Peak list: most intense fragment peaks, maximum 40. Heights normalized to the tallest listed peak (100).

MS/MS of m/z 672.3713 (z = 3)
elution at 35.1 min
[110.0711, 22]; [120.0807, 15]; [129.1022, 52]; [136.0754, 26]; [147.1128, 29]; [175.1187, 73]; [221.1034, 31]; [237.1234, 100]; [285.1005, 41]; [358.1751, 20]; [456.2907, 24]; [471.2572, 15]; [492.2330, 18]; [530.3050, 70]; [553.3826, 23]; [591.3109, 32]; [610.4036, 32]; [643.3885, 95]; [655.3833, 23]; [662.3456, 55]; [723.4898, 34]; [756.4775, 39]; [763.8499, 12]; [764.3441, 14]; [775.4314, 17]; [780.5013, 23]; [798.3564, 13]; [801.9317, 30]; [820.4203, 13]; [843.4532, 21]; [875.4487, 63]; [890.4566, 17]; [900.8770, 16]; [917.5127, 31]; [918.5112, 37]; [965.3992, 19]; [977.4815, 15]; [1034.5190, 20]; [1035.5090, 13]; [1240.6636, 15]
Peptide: RVVVVGIGNSGSDIAVETSR - 99%
Modifications: none; Chemical formula: C84H147N27O30; Theoretical neutral mass: 2014.0807 Da; Error: +5.6 ppm; Backbone bonds with an ion: 11 of 19; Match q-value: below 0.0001; Observed mass: 2014.092 Da; Order taken from the database: R1-V5, N9-S10, V16-S19
Annotated peaks:
m/z 120.0807: b2-NH3²⁺
m/z 175.1187: y1
m/z 553.3826: b5
m/z 591.3109: y5
m/z 610.4036: b6
m/z 662.3456: y6
m/z 723.4898: b7
m/z 775.4314: y7
m/z 780.5013: b8
m/z 890.4566: y8
m/z 977.4815: y9
m/z 1034.5190: y10
m/z 1240.6636: b13

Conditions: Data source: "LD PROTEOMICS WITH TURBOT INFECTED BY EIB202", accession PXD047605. Sample origin: Scophthalmus maximus. Recorded for this sample: material: liver lipid droplets; time: 48 hours post-injection; treatment: PBS injection (control). Digestion protease: trypsin. Instrument: Q Exactive HF (fragmentation by HCD).